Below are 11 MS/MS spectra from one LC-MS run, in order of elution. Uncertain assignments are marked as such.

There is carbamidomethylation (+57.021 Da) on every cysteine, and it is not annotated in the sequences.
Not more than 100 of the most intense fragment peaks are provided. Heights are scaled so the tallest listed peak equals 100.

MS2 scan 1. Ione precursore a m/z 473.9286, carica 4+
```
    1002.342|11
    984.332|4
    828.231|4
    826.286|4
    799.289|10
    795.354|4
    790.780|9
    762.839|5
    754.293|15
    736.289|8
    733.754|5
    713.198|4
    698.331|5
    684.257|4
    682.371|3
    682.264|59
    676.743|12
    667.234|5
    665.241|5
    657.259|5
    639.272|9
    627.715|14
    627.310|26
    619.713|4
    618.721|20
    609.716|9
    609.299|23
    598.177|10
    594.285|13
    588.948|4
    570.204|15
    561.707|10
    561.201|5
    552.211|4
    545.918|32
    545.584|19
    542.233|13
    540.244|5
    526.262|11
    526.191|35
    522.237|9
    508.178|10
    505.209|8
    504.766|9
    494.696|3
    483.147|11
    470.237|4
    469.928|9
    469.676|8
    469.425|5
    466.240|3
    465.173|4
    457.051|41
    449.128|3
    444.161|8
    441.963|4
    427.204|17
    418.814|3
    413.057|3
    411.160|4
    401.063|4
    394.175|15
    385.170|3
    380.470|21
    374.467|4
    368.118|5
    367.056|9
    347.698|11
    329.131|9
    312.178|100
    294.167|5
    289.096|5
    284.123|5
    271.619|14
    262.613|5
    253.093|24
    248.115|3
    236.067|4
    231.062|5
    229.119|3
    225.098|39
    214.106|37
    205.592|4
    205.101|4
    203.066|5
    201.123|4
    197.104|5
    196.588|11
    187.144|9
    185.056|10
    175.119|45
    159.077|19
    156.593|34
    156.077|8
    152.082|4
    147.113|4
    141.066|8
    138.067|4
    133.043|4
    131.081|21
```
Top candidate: HSADDLDHDDDDDDHR
Estimated confidence: 0.99
Other contenders: none in contention
Modified residues: none | Formula: C72H101N25O36 | Backbone bonds with an ion: 14 of 15 | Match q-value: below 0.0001 | Protein: FERM adjacent domain-containing protein (NEMVEDRAFT_v1g171267, A7SJJ2) | Neutral mass: 1891.685 Da | Residues the ladder does not order: H1-S2
Annotation:
175.12	y1
312.18	y2
156.59	y2(2+)
427.20	y3
214.11	y3(2+)
542.23	y4
271.62	y4(2+)
657.26	y5
329.13	y5(2+)
444.16	y7(2+)
1002.34	y8
570.20	y9(2+)
380.47	y9(3+)
627.72	y10(2+)
418.81	y10(3+)
684.26	y11(2+)
799.29	y13(2+)
225.10	b2
411.16	b4
526.19	b5
639.27	b6
754.29	b7
561.20	b10(2+)
618.72	b11(2+)
733.75	b13(2+)
294.17	y2-18
205.10	y3-18(2+)
205.59	y3-17(2+)
262.61	y4-18(2+)
984.33	y8-18
790.78	y13-17(2+)
826.29	y14-17(2+)
508.18	b5-18
736.29	b7-18
494.70	b9-18(2+)
552.21	b10-18(2+)
609.72	b11-18(2+)
667.23	b12-18(2+)
197.10	a2
469.43	p-18(4+)
469.68	p-17(4+)
131.08	internal SA-28
141.07	internal SA-18
159.08	internal SA
201.12	internal DL-28
203.07	internal DD-28
229.12	internal DL
231.06	internal DD
253.09	internal DH
368.12	internal DHD
483.15	internal DHDD
469.93	p-17(4+)+i
Probably mixed in: GGKPGETICQCSK (3+, m/z 474.55): y1 147.11, y3 394.18, y4 522.24, b6 526.26, b7 627.31, y5 682.26

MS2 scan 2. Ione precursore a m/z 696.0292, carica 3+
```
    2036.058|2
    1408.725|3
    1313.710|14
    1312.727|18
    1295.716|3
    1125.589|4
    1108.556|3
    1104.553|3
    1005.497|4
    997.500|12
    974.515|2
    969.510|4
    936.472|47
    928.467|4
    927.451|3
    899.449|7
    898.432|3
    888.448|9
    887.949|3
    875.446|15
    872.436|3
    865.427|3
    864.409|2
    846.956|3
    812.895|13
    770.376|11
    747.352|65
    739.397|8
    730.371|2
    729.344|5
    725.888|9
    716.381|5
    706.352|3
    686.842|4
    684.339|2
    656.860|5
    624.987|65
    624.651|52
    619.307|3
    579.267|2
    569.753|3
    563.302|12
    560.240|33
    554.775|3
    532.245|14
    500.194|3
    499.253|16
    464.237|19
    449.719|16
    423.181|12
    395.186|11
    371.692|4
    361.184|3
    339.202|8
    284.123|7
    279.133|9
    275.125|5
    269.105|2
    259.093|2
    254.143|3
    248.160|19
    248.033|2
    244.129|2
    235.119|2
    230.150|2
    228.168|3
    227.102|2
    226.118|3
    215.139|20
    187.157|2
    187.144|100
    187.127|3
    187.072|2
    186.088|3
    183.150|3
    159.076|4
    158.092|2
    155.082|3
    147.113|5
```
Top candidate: TLPGMHHPIQVKPADSETK
Estimated confidence: 0.99
Other contenders: none in contention
Modified residues: none | Formula: C91H148N26O28S | Backbone bonds with an ion: 10 of 18 | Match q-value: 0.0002 | Protein: RRM domain-containing protein (NEMVEDRAFT_v1g140278, A7T0E1) | Neutral mass: 2085.066 Da | Residues the ladder does not order: T1-L2, G4-H7, P8-Q10, P13-A14, S16-E17
Annotation:
147.11	y1
248.16	y2
464.24	y4
579.27	y5
747.35	y7
875.45	y8
974.52	y9
656.86	y12(2+)
887.95	y16(2+)
936.47	y17(2+)
624.65	y17(3+)
215.14	b2
230.15	y2-18
729.34	y7-18
716.38	y13-18(2+)
619.31	b6-18
187.14	a2
155.08	internal PG
159.08	internal AD-28
187.07	internal AD
235.12	internal HP
269.11	internal MH
275.13	internal HH
284.12	internal PAD
339.20	internal PIQ
423.18	internal PGMH
560.24	internal PGMHH
624.99	y17(3+)+i

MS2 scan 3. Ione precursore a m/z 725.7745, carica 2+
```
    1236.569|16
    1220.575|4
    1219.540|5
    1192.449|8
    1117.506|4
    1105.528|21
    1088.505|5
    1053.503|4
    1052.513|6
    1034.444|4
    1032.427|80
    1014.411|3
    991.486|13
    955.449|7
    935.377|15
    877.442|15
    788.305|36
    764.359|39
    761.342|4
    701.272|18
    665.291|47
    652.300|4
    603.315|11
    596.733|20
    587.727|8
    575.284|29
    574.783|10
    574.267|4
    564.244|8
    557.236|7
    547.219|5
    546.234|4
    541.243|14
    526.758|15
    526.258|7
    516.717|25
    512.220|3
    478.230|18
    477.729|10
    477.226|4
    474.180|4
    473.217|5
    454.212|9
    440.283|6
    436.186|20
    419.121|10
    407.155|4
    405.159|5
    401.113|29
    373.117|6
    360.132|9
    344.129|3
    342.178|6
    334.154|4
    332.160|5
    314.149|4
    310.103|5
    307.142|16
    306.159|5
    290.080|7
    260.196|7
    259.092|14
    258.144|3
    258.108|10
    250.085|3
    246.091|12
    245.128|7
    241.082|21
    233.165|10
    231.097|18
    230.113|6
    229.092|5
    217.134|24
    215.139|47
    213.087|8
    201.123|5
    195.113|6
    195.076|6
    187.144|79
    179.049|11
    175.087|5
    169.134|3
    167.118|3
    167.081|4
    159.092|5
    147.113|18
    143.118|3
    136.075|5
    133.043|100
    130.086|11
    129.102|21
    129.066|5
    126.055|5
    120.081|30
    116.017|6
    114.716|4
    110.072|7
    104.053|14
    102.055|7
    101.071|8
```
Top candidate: EECPFSCSFCK
Estimated confidence: 0.99
Other contenders: none in contention
Modified residues: only the fixed ones | Formula: C60H87N15O21S3 | Backbone bonds with an ion: 9 of 10 | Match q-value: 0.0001 | Protein: ShKT domain-containing protein (NEMVEDRAFT_v1g240969, A7RVH8) | Neutral mass: 1449.534 Da | Residues the ladder does not order: none
Annotation:
147.11	y1
307.14	y2
454.21	y3
541.24	y4
701.27	y5
788.31	y6
935.38	y7
1032.43	y8
516.72	y8(2+)
1192.45	y9
596.73	y9(2+)
259.09	b2
419.12	b3
129.10	y1-18
130.09	y1-17
1014.41	y8-18
587.73	y9-18(2+)
241.08	b2-18
401.11	b3-18
102.06	a1
231.10	a2
314.15	internal PFS-18
332.16	internal PFS
405.16	internal CPF
120.08	Imm-F
133.04	Imm-C(cam)
Probably mixed in: TLMNNLVTQCEK (2+, m/z 725.86): b2 215.14, y3 436.19, y4 564.24, b5 574.27, y5 665.29, y6 764.36, y7 877.44, y8 991.49, y9 1105.53, y10 1236.57

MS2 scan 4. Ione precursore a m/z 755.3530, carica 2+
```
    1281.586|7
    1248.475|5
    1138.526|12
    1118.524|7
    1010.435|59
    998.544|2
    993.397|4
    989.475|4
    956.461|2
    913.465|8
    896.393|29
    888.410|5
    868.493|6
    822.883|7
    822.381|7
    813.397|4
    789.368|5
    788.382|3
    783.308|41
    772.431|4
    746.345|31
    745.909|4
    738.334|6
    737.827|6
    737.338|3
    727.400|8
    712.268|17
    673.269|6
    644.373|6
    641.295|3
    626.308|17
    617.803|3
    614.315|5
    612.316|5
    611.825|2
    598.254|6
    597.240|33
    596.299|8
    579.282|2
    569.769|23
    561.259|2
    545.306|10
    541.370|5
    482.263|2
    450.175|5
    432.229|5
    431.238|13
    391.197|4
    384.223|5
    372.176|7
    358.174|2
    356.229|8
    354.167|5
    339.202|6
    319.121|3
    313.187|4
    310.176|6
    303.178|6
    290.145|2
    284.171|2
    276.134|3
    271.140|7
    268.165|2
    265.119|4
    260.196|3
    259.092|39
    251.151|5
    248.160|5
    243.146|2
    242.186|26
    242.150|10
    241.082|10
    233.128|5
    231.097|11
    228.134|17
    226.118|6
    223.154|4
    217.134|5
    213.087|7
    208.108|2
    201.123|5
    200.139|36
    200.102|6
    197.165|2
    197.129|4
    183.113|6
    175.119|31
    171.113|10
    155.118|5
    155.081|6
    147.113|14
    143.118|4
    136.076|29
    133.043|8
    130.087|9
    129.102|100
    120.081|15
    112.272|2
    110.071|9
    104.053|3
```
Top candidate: EELKNLADFCDR
Estimated confidence: 0.99
Other contenders: none in contention
Modified residues: only the fixed ones | Formula: C63H100N18O23S | Backbone bonds with an ion: 10 of 11 | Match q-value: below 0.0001 | Protein: Failed axon connections homolog (NEMVEDRAFT_v1g98829, A7RZI7) | Neutral mass: 1508.691 Da | Residues the ladder does not order: none
Annotation:
175.12	y1
290.15	y2
450.18	y3
597.24	y4
712.27	y5
783.31	y6
896.39	y7
1010.44	y8
1138.53	y9
569.77	y9(2+)
626.31	y10(2+)
259.09	b2
372.18	b3
614.32	b5
727.40	b6
913.47	b8
561.26	y9-17(2+)
617.80	y10-17(2+)
241.08	b2-18
354.17	b3-18
482.26	b4-18
596.30	b5-18
231.10	a2
746.35	p-18(2+)
200.14	internal NL-28
228.13	internal NL
242.19	internal LK
243.15	internal KN
356.23	internal LKN
120.08	Imm-F
133.04	Imm-C(cam)

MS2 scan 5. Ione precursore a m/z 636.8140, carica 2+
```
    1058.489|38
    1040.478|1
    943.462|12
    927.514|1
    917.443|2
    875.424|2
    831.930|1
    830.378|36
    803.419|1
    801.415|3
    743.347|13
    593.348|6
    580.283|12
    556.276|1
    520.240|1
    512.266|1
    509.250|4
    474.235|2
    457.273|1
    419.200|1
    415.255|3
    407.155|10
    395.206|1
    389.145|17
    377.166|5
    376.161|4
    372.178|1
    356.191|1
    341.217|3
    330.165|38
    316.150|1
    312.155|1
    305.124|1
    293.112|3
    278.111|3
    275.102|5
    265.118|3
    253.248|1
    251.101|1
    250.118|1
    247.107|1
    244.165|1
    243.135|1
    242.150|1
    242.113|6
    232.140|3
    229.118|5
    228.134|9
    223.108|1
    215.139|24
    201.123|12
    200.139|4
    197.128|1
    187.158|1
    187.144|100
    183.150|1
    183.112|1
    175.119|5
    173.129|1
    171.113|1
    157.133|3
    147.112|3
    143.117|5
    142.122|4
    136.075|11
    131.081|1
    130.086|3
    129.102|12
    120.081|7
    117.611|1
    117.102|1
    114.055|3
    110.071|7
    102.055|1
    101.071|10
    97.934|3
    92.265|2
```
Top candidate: TIDLSYANYGR
Estimated confidence: 0.50
Other contenders: TIDISYANYGR, 0.50
I/L variants: identical fragment masses.
Neutral mass: 1271.613 Da
Annotation, assuming the first:
175.12	y1
232.14	y2
395.21	y3
509.25	y4
580.28	y5
743.35	y6
372.18	y6(2+)
830.38	y7
943.46	y8
1058.49	y9
215.14	b2
330.17	b3
1040.48	y9-18
197.13	b2-18
312.16	b3-18
512.27	b5-18
187.14	a2
173.13	internal LS-28
183.11	internal LS-18
201.12	internal LS
223.11	internal SY-28
229.12	internal ID
250.12	internal NY-28
251.10	internal SY
278.11	internal NY
316.15	internal DLS
136.08	Imm-Y

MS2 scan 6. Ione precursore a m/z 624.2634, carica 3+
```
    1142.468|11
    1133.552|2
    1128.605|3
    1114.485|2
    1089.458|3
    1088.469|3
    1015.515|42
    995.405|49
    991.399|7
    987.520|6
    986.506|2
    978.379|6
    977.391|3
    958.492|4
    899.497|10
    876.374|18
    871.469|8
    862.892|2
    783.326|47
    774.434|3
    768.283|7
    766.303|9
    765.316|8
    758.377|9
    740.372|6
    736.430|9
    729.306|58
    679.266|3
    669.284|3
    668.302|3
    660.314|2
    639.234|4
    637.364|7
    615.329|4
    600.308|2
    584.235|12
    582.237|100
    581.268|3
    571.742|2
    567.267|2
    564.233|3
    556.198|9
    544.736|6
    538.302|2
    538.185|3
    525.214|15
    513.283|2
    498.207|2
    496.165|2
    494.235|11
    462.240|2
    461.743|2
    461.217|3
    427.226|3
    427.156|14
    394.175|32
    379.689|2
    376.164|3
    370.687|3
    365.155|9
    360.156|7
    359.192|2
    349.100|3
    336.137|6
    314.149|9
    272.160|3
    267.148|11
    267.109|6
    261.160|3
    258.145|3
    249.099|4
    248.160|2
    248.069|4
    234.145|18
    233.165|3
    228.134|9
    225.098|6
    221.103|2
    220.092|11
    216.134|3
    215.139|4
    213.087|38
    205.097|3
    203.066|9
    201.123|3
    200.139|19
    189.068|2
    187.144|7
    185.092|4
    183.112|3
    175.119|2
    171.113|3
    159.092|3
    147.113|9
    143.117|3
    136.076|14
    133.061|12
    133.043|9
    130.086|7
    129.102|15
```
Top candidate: NLEHSSDPDFFGMCSK
Estimated confidence: 0.99
Other contenders: none in contention
Modified residues: only the fixed ones | Formula: C79H115N21O28S2 | Backbone bonds with an ion: 13 of 15 | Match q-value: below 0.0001 | Protein: LIM zinc-binding domain-containing protein (NEMVEDRAFT_v1g110149, A7S9J0) | Neutral mass: 1869.768 Da | Residues the ladder does not order: N1-L2, E3-H4
Annotation:
147.11	y1
234.15	y2
394.18	y3
525.21	y4
582.24	y5
729.31	y6
365.16	y6(2+)
876.37	y7
991.40	y8
544.74	y9(2+)
228.13	b2
494.24	b4
581.27	b5
668.30	b6
783.33	b7
995.41	b9
498.21	b9(2+)
1142.47	b10
571.74	b10(2+)
129.10	y1-18
130.09	y1-17
216.13	y2-18
376.16	y3-18
765.32	b7-18
766.30	b7-17
977.39	b9-18
978.38	b9-17
200.14	a2
1114.49	a10
185.09	internal DP-28
189.07	internal GM
203.07	internal SD
205.10	internal FG
213.09	internal DP
225.10	internal HS
248.07	internal CS
249.10	internal EH-18
267.11	internal EH
336.14	internal FGM
349.10	internal GMC
360.16	internal PDF
427.16	internal HSSD
496.17	internal FGMC
133.04	Imm-C(cam)

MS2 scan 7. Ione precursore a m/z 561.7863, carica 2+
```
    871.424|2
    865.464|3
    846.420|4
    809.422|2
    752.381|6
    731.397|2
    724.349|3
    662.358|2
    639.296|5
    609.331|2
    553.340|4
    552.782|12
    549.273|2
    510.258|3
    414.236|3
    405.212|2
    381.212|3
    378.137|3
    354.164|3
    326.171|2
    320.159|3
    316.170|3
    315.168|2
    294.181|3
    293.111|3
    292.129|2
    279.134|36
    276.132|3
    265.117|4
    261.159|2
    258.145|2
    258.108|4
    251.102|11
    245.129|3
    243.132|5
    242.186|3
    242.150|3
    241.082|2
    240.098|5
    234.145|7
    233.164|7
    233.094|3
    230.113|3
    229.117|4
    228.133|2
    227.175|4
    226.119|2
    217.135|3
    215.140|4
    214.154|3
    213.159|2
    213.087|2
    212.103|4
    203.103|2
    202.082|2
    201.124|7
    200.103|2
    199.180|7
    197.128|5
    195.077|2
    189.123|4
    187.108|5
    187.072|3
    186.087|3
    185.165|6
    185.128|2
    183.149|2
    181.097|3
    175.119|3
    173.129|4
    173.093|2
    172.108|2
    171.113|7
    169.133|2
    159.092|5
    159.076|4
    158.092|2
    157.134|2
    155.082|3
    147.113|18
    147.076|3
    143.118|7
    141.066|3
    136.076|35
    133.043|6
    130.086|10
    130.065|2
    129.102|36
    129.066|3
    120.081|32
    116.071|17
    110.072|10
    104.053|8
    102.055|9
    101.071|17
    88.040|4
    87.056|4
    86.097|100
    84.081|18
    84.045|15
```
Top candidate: QEILEEFSK
Estimated confidence: 0.99
Other contenders: none in contention
Modified residues: none | Formula: C50H79N11O18 | Backbone bonds with an ion: 7 of 8 | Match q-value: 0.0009 | Protein: RRM domain-containing protein (NEMVEDRAFT_v1g209974, A7SC28) | Neutral mass: 1121.558 Da | Residues the ladder does not order: Q1-E2
Annotation:
147.11	y1
234.15	y2
381.21	y3
510.26	y4
639.30	y5
752.38	y6
865.46	y7
258.11	b2
129.10	y1-18
130.09	y1-17
240.10	b2-18
241.08	b2-17
354.16	b3-17
724.35	b6-18
871.42	b7-18
101.07	a1
230.11	a2
552.78	p-18(2+)
84.05	Imm-E-18
84.08	Imm-K-17
86.10	Imm-L/I
102.06	Imm-E
120.08	Imm-F

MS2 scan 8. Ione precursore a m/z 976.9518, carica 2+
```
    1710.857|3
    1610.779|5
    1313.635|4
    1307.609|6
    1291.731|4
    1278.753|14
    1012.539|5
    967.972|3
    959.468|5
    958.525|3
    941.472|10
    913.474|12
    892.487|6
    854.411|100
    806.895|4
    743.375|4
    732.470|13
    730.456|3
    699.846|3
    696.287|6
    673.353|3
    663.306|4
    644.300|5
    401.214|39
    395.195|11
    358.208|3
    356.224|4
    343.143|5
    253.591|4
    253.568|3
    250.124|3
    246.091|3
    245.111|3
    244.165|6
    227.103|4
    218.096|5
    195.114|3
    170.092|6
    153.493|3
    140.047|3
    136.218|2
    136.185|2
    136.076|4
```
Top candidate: NMPPAEGEDGVLVAGDPER
Estimated confidence: 0.90
Other contenders: none in contention
Modified residues: none | Formula: C81H129N23O31S | Backbone bonds with an ion: 7 of 18 | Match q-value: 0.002 | Protein: Malate dehydrogenase (NEMVEDRAFT_v1g202059, A7RTU3) | Neutral mass: 1951.889 Da | Residues the ladder does not order: N1-M2, P4-E6, G7-D9, G10-L12, A14-D16, P17-R19
Annotation:
401.21	y3
644.30	y6
743.38	y7
1012.54	y10
1313.64	y13
1610.78	y16
854.41	y17(2+)
246.09	b2
343.14	b3
218.10	a2
195.11	internal PP
227.10	internal PE
395.20	internal PPAE

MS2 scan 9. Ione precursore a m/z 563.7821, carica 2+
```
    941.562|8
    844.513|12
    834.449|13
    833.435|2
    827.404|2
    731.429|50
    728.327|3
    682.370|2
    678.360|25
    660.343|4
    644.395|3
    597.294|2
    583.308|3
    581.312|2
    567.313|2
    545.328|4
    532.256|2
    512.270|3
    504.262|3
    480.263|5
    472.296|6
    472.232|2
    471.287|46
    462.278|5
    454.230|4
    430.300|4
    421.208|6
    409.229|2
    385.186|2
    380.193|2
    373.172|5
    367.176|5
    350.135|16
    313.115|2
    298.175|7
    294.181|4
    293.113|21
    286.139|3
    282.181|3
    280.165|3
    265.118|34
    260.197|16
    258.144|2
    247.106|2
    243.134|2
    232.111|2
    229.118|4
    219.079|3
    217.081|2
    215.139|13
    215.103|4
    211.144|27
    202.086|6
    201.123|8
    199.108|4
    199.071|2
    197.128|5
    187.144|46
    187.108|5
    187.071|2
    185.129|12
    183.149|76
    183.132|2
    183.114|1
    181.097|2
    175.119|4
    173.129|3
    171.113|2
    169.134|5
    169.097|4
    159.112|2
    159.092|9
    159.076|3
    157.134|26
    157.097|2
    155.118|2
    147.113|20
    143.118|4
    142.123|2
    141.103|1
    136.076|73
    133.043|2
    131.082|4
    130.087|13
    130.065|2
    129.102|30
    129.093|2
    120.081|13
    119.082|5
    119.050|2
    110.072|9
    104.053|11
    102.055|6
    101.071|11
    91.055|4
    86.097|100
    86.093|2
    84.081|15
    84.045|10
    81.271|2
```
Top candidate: YEGVPTWFK
Estimated confidence: 0.99
Other contenders: none in contention
Modified residues: none | Formula: C56H75N11O14 | Backbone bonds with an ion: 7 of 8 | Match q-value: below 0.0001 | Protein: Mitochondrial dicarboxylate carrier (NEMVEDRAFT_v1g189804, A7SH35) | Neutral mass: 1125.550 Da | Residues the ladder does not order: Y1-E2
Annotation:
147.11	y1
294.18	y2
480.26	y3
581.31	y4
678.36	y5
834.45	y7
293.11	b2
350.14	b3
129.10	y1-18
130.09	y1-17
265.12	a2
280.17	internal VPT-18
286.14	internal EGV
298.18	internal VPT
367.18	internal PTW-18
385.19	internal PTW
532.26	internal PTWF
84.05	Imm-E-18
84.08	Imm-K-17
102.06	Imm-E
120.08	Imm-F
136.08	Imm-Y
159.09	Imm-W

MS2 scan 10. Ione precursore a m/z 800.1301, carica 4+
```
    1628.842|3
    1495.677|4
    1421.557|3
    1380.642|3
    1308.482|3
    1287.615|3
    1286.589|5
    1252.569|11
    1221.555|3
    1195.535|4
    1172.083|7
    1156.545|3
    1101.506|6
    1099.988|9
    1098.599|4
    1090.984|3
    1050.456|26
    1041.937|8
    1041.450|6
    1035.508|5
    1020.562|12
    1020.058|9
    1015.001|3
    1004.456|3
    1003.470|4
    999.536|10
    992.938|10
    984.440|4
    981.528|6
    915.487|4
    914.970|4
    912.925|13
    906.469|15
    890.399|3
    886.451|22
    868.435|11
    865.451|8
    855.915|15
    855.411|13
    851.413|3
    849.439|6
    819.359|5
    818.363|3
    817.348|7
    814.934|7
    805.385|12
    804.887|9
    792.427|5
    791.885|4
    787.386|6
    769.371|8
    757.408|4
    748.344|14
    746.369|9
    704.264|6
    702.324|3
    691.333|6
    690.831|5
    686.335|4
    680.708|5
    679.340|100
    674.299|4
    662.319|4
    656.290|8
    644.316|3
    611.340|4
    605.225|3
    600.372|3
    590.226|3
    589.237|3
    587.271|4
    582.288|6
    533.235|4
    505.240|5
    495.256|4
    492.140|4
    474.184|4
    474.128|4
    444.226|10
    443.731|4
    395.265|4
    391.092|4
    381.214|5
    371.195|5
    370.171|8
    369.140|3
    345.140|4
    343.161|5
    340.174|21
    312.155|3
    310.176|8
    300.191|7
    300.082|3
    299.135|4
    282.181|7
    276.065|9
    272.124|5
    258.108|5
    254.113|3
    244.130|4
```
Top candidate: LVSLSEQELVDCDTIDKGCEGGLPSNAYK
Estimated confidence: 0.99
Other contenders: none in contention
Modified residues: only the fixed ones | Formula: C134H217N35O51S2 | Backbone bonds with an ion: 22 of 28 | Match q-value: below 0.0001 | Protein: Peptidase C1A papain C-terminal domain-containing protein (NEMVEDRAFT_v1g204928, A7S0K3) | Neutral mass: 3196.491 Da | Residues the ladder does not order: L1-S3, L4-Q7, Y28-K29
Annotation:
310.18	y2
381.21	y3
495.26	y4
582.29	y5
679.34	y6
340.17	y6(2+)
792.43	y7
849.44	y8
906.47	y9
1035.51	y10
1195.54	y11
1252.57	y12
690.83	y13(2+)
1495.68	y14
748.34	y14(2+)
804.89	y15(2+)
855.41	y16(2+)
912.93	y17(2+)
992.94	y18(2+)
1050.46	y19(2+)
1099.99	y20(2+)
300.19	b3
757.41	b7
886.45	b8
999.54	b9
1098.60	b10
662.32	y6-17
1041.45	y19-18(2+)
1041.94	y19-17(2+)
1090.98	y20-18(2+)
282.18	b3-18
395.27	b4-18
611.34	b6-18
868.44	b8-18
981.53	b9-18
244.13	internal DK
258.11	internal EQ
276.07	internal DC
299.14	internal PSN
345.14	internal SEQ
370.17	internal PSNA
391.09	internal DCD
474.18	internal SEQE
492.14	internal DCDT
533.24	internal PSNAY
691.33	y13(2+)+i
805.39	y15(2+)+i
855.92	y16(2+)+i

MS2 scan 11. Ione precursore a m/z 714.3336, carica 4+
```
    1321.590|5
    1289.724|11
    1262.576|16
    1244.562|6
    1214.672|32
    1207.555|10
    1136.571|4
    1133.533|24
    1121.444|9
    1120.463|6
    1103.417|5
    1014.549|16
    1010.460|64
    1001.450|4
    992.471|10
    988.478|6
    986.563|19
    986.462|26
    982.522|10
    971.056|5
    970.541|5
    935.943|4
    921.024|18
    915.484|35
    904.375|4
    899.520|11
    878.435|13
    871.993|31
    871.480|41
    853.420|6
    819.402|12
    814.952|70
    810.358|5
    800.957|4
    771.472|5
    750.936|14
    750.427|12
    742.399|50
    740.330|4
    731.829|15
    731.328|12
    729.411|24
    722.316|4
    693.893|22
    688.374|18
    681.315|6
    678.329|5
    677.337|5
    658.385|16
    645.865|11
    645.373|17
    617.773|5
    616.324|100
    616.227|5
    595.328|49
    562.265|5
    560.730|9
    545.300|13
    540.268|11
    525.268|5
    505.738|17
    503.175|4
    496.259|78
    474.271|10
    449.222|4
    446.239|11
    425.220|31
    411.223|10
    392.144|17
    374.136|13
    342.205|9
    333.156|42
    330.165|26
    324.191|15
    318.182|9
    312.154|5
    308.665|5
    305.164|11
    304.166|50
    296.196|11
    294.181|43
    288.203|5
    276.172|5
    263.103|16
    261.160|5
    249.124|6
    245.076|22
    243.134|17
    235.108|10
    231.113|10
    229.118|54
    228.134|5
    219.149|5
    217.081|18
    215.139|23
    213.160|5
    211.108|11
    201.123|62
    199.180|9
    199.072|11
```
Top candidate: EVISEYDKDQNGTIEFDEFVAMFK
Estimated confidence: 0.99
Other contenders: none in contention
Modified residues: none | Formula: C128H188N28O44S | Backbone bonds with an ion: 13 of 23 | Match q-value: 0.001 | Protein: Uncharacterized protein (NEMVEDRAFT_v1g167354, A7S7E1) | Neutral mass: 2853.305 Da | Residues the ladder does not order: E1-V2, S4-Q10, G12-T13, D17-E18, F23-K24
Annotation:
294.18	y2
425.22	y3
496.26	y4
595.33	y5
742.40	y6
986.46	y8
1133.53	y9
1262.58	y10
229.12	b2
342.21	b3
1207.56	b10
1321.59	b11
740.33	b13(2+)
276.17	y2-18
853.42	y7-18
1244.56	y10-18
211.11	b2-18
324.19	b3-18
411.22	b4-18
540.27	b5-18
731.33	b13-18(2+)
201.12	a2
312.15	internal ISE-18
318.18	internal FVA
330.17	internal ISE
374.14	internal EFD-18
392.14	internal EFD
449.22	internal FVAM
731.83	b13-18(2+)+i

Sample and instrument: Material from Nematostella vectensis was analysed. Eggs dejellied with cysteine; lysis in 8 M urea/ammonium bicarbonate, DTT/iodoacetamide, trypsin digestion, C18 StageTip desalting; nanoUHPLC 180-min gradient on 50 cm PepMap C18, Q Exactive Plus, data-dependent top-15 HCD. Cleaved with trypsin. Fragmentation = HCD.